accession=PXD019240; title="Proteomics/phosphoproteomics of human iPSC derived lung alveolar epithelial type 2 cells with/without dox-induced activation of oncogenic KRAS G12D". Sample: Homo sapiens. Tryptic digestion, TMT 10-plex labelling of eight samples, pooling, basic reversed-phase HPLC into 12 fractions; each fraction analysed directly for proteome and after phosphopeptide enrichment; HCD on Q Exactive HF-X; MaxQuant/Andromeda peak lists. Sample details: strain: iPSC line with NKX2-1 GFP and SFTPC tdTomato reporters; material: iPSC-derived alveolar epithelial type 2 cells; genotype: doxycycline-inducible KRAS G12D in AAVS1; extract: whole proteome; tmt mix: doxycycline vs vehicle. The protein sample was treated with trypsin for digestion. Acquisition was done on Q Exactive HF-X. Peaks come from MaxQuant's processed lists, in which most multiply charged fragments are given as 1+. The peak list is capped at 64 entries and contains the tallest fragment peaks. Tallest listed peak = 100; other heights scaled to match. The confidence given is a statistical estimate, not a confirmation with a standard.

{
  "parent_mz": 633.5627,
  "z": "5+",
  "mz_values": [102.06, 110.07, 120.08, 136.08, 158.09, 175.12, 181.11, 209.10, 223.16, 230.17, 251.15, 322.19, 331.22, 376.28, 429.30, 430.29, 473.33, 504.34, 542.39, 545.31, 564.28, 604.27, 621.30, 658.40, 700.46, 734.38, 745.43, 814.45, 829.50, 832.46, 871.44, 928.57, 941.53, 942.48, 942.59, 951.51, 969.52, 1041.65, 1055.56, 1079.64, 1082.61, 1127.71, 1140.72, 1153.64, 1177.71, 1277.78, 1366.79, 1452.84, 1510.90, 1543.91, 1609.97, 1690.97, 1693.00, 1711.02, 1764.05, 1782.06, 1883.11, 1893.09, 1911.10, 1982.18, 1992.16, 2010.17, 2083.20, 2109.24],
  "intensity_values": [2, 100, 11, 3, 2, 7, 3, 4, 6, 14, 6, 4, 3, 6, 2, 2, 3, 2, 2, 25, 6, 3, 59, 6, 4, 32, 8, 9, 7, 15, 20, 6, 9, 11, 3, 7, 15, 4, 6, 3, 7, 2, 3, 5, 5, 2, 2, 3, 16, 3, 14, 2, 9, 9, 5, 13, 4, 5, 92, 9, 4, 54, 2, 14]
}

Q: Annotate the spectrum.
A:
175.12 → y1 +R
564.28 → y6
621.30 → y7 +G
734.38 → y8 +L
871.44 → y9 +H
942.48 → y10 +A
1055.56 → y11 +L
331.22 → b1 +[TMT6plex]-T
430.29 → b2 +V
545.31 → b3 +D
658.40 → b4 +L
745.43 → b5 +S
832.46 → b6 +S
969.52 → b7 +H
1082.61 → b8 +L
1153.64 → b9 +A
1510.90 → b10 +K[TMT6plex]
1609.97 → b11 +V
1711.02 → b12 +T
1782.06 → b13 +A
1911.10 → b14 +E
2010.17 → b15 +V
2109.24 → b16 +V
158.09 → y1-NH3
604.27 → y7-NH3
814.45 → b6-H2O
951.51 → b7-H2O
1693.00 → b12-H2O
1764.05 → b13-H2O
1893.09 → b14-H2O
1992.16 → b15-H2O
941.53 → a7
1883.11 → a14
1982.18 → a15
181.11 → AH-CO internal
209.10 → AH internal
223.16 → HL-CO internal
251.15 → HL internal
322.19 → HLA internal
429.30 → AK[TMT6plex] internal
542.39 → LAK[TMT6plex] internal
102.06 → immonium E
110.07 → immonium H
230.17 → tag ion

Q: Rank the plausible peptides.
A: [TMT6plex]-TVDLSSHLAK[TMT6plex]VTAEVVLAHLGGGSTSR
Certainty: 0.99

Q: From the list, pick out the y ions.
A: y1, y6, y7, y8, y9, y10 and y11.